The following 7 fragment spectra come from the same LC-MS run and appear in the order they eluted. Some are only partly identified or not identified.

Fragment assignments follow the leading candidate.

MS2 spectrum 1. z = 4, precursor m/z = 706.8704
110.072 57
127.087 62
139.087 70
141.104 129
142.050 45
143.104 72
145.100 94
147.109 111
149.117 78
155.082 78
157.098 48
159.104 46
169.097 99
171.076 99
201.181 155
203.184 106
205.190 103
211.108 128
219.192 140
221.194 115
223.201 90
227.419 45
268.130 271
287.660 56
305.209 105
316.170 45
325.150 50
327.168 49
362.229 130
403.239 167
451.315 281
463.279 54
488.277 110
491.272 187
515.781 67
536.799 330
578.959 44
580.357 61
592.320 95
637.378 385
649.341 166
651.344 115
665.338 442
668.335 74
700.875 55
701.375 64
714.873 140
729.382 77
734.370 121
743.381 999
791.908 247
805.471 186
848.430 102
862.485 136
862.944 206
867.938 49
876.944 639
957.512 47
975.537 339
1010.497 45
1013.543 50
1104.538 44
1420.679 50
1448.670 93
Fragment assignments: y1 at 451.315 | y2 at 580.357 | y3 at 637.378 | y5 at 805.471 | y5++ at 403.239 | y6 at 862.485 | y7 at 975.537 | y7++ at 488.277 | y8++ at 536.799 | b1 at 362.229 | b2 at 491.272 | b3 at 592.320 | b4 at 649.341 | b8++ at 515.781 | b11++ at 665.338 | b12++ at 714.873 | b13++ at 743.381 | b14++ at 791.908 | b15++ at 848.430 | b16++ at 876.944 | b19++ at 1010.497 | y7-H2O at 957.512 | b8-NH3 at 1013.543 | b13-H2O++ at 734.370 | b16-H2O++ at 867.938 | a2 at 463.279 | int. GP-CO at 127.087 | int. GP at 155.082 | int. VG at 157.098 | int. PA at 169.097 | int. P(ox)G at 171.076 | int. PP(ox) at 211.108 | int. GPP(ox) at 268.130 | int. GPP(ox)G at 325.150 | int. TGPA at 327.168 | whole tag at 305.209
Putative IDs:
1. (itraq8)-GETGPAGRP(ox)GEVGPP(ox)GPP(ox)GPAGEK(itraq8) (70%)

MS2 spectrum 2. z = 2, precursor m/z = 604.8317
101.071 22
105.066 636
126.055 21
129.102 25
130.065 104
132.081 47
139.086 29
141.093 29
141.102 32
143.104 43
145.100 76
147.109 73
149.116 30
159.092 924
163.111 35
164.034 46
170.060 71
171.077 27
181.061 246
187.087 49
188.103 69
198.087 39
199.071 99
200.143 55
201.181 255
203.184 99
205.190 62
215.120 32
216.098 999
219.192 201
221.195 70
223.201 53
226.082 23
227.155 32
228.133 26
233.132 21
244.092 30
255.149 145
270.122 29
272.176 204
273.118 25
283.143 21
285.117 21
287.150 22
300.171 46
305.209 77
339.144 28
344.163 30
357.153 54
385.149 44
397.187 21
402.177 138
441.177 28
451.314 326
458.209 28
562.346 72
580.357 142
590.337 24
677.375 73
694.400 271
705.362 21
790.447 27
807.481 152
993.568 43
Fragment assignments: y1 at 451.314 | y2 at 580.357 | y3 at 694.400 | y4 at 807.481 | y5 at 993.568 | b2 at 216.098 | b3 at 402.177 | y2-H2O at 562.346 | y3-NH3 at 677.375 | y4-NH3 at 790.447 | b2-H2O at 198.087 | b2-NH3 at 199.071 | b3-NH3 at 385.149 | a2 at 188.103 | int. NE-H2O at 226.082 | int. LN at 228.133 | int. NE at 244.092 | int. WL-CO at 272.176 | int. WL at 300.171 | imm Q at 101.071 | imm W at 159.092 | whole tag at 305.209
Putative IDs:
1. SQWLNEK(itraq8) (99%)
Residues the ladder does not order: S1-Q2

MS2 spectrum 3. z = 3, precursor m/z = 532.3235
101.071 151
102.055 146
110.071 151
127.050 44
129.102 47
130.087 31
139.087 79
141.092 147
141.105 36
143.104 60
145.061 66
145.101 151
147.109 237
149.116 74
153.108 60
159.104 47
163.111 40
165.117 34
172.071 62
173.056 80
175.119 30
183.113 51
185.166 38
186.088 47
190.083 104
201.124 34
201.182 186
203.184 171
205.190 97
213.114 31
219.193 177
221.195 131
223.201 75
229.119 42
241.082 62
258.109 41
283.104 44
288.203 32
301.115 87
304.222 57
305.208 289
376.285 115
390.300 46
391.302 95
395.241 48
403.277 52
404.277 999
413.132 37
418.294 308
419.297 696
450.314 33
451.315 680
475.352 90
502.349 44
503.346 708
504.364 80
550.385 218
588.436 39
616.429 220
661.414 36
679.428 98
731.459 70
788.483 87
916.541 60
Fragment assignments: y1 at 451.315 | y2 at 550.385 | y3 at 679.428 | b1 at 404.277 | b2 at 503.346 | b3 at 616.429 | b4 at 731.459 | b5 at 788.483 | b6 at 916.541 | y3-H2O at 661.414 | y4-H2O++ at 395.241 | a1 at 376.285 | a2 at 475.352 | a3 at 588.436 | int. N(deam)G-CO at 145.061 | int. N(deam)G at 173.056 | int. GQ at 186.088 | int. IN(deam)-CO at 201.124 | int. IN(deam) at 229.119 | int. QE at 258.109 | int. N(deam)GQ at 301.115 | imm Q at 101.071 | imm E at 102.055
Putative IDs:
1. (itraq8)-VVIN(deam)GQEVK(itraq8) (99%)
Residues the ladder does not order: none

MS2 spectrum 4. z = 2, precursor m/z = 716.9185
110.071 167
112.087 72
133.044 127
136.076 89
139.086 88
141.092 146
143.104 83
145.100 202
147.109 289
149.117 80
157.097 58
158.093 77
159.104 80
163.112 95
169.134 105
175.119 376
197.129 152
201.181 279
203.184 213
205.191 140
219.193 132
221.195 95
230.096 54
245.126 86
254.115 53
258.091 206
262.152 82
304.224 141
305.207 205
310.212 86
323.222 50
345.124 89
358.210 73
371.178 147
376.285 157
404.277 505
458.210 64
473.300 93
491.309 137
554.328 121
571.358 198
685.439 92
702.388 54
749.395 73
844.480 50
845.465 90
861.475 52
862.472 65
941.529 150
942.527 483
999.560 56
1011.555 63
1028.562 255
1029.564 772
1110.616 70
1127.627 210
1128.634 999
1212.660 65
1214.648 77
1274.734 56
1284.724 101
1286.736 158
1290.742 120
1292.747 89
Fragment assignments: y1 at 175.119 | y2 at 262.152 | y5 at 571.358 | y7 at 844.480 | y8 at 941.529 | y9 at 1028.562 | b1 at 404.277 | b2 at 491.309 | b5 at 861.475 | y1-NH3 at 158.093 | y2-NH3 at 245.126 | y3-NH3 at 358.210 | y5-NH3 at 554.328 | b2-H2O at 473.300 | a1 at 376.285 | int. LPV at 310.212 | int. SPC(cam) at 345.124 | int. PC(cam)L at 371.178 | int. SPC(cam)L at 458.210 | imm R-NH3 at 112.087 | imm C(cam) at 133.044 | b5 13C at 862.472 | y8 13C at 942.527 | y9 13C at 1029.564
Putative IDs:
1. (itraq8)-VSPC(cam)LPVLSR as its M+1 isotope (99%)
Residues the ladder does not order: C4-L5, P6-L8

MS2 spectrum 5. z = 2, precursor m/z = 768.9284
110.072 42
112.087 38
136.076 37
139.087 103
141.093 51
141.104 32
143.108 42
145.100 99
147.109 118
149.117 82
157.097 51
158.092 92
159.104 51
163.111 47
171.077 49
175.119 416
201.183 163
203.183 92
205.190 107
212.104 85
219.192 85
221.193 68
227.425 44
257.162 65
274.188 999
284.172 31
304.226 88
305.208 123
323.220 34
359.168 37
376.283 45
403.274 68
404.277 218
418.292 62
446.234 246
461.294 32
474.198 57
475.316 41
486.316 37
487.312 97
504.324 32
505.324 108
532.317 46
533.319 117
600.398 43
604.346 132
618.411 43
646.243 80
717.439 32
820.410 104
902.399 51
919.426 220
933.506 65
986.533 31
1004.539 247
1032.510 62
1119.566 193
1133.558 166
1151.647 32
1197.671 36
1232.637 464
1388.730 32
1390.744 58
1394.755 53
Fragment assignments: y1 at 175.119 | y6 at 604.346 | y8 at 820.410 | y10 at 1004.539 | y11 at 1119.566 | b1 at 418.292 | b2 at 533.319 | b4 at 717.439 | b6 at 933.506 | y1-NH3 at 158.092 | y10-H2O at 986.533 | a2 at 505.324 | imm R-NH3 at 112.087 | whole tag at 305.208
Putative IDs:
1. (itraq8)-IDAISESALASR (60%)

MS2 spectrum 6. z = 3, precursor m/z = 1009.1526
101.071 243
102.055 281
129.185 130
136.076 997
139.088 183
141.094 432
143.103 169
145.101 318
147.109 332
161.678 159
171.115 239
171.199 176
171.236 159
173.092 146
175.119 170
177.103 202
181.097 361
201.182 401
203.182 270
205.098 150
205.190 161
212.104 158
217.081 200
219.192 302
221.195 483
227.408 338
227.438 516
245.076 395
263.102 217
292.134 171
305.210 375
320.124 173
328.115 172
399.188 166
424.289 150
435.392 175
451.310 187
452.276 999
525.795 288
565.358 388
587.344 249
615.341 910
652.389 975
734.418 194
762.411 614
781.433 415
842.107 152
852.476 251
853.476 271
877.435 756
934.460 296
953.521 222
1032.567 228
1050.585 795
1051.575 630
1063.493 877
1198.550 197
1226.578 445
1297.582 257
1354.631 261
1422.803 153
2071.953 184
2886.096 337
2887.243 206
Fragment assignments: y1 at 451.310 | y3 at 565.358 | y4 at 652.389 | y5 at 781.433 | y6 at 852.476 | y7 at 953.521 | y8 at 1050.585 | y8++ at 525.795 | b1 at 452.276 | b2 at 615.341 | b3 at 762.411 | b4 at 877.435 | b5 at 934.460 | b6 at 1063.493 | b7 at 1226.578 | b8 at 1297.582 | b9 at 1354.631 | b15 at 2071.953 | y8-H2O at 1032.567 | a1 at 424.289 | a2 at 587.344 | a3 at 734.418 | int. TA at 173.092 | int. GF-CO at 177.103 | int. GF at 205.098 | int. ES at 217.081 | int. DE at 245.076 | int. FN(deam) at 263.102 | int. FN(deam)G at 320.124 | int. PTAE at 399.188 | imm Q at 101.071 | imm E at 102.055 | imm Y at 136.076 | whole tag at 305.210 | y6 13C at 853.476
Putative IDs:
1. (itraq8)-FYFN(deam)GEYAGFDETQPTAESGGK(itraq8) as its M+1 isotope (90%)
Residues the ladder does not order: F10-Q14

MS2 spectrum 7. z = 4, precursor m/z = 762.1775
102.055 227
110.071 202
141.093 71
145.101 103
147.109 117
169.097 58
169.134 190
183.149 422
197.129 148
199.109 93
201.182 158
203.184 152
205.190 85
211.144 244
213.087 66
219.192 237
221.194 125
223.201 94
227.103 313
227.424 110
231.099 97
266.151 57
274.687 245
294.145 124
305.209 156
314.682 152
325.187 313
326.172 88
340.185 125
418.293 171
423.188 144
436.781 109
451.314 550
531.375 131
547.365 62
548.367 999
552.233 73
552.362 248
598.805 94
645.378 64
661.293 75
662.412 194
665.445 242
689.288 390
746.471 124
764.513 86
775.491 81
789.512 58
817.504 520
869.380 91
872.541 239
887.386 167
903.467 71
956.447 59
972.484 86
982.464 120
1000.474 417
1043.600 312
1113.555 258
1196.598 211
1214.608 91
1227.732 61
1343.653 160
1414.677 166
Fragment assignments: y1 at 451.314 | y2 at 552.362 | y3 at 665.445 | y4 at 764.513 | b1 at 418.293 | b2 at 531.375 | b5 at 746.471 | b6 at 817.504 | b8 at 1043.600 | b10 at 1227.732 | a6 at 789.512 | int. PEL at 340.185 | imm E at 102.055 | whole tag at 305.209
Putative IDs:
1. (itraq8)-IITGGAPELAVEGN(deam)GPVESNAVLTK(itraq8) (70%)
2. (itraq8)-IITGGAPELAVEGNGPVESN(deam)AVLTK(itraq8) (10%)
3. (itraq8)-IITGGAPELAVEGNGPVESNAVLTK(itraq8) as its M+1 isotope (10%)
A deamidated peptide is hard to tell from a heavier isotope of the unmodified one.

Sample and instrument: Organism of origin: Capra hircus. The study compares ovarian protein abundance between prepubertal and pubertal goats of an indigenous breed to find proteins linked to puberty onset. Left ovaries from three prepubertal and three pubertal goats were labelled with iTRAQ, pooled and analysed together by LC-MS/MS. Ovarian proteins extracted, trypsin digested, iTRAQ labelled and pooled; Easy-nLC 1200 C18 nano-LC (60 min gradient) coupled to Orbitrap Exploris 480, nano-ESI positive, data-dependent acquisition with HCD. The sample: strain: Anhui white goat; material: ovary; itraq mix: prepubertal and pubertal ovaries. The digesting enzyme was trypsin.